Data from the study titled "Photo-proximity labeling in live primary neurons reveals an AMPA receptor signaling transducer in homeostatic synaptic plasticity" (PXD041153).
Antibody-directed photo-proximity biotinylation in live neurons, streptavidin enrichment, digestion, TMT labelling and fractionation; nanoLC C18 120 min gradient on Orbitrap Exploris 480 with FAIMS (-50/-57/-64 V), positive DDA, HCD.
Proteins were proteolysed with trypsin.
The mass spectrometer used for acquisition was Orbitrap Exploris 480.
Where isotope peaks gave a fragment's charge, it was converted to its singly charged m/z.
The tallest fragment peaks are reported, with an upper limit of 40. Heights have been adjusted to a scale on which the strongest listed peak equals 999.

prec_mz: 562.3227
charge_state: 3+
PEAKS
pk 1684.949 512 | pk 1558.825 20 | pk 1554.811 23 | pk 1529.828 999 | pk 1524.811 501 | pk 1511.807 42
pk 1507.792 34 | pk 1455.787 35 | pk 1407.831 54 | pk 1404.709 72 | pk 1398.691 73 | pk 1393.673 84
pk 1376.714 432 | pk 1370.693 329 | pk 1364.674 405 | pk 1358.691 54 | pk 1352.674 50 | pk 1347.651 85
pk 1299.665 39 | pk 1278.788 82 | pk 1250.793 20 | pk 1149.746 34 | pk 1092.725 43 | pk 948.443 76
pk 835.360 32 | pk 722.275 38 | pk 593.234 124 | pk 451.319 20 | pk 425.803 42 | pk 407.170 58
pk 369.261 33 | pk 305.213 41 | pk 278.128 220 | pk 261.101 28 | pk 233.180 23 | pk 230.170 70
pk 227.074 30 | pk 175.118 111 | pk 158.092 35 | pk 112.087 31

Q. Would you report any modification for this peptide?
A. Yes, it carries a TMTpro tag on the N-terminus and a TMTpro tag on K1.

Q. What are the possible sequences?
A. [+304.2071]-K[+304.2071]LLEGEECR (0.99)

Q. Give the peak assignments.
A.
ion	m/z
immonium R-NH3	112.087
y1-NH3	158.092
y1	175.118
y2-NH3	261.101
y2	278.128
tag ion	305.213
b1(2+)	369.261
y3	407.170
b2(2+)	425.803
y5	593.234
y6	722.275
y7	835.360
y8	948.443
b4	1092.725
b5	1149.746
a6	1250.793
b6	1278.788
b7	1407.831
p	1684.949